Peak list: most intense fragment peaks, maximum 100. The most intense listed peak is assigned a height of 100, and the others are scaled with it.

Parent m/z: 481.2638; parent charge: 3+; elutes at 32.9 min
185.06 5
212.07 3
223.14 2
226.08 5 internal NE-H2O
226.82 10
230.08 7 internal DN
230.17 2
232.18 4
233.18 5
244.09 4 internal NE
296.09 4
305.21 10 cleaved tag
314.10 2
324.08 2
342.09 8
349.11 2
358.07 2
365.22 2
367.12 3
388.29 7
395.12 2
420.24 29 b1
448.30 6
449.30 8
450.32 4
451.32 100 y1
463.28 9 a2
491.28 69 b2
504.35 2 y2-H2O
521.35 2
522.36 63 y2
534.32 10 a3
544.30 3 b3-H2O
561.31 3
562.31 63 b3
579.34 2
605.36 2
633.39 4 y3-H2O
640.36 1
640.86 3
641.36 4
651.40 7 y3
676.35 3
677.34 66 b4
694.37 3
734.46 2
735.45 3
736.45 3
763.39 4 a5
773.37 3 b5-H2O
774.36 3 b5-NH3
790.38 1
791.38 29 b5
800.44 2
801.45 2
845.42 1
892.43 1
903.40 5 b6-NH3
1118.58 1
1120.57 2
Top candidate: (+304.21)-DAADNEAK(+304.21)
ID confidence: 0.99
Other candidates: none close
PTMs: a TMTpro tag on the N-terminus and a TMTpro tag on K8
Molecular formula: C48[13C]14H102N12[15N]4O22
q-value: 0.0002
Precursor neutral mass: 1440.770 Da

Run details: Cleaved with trypsin. Measurements were performed with Orbitrap Fusion Lumos as the instrument.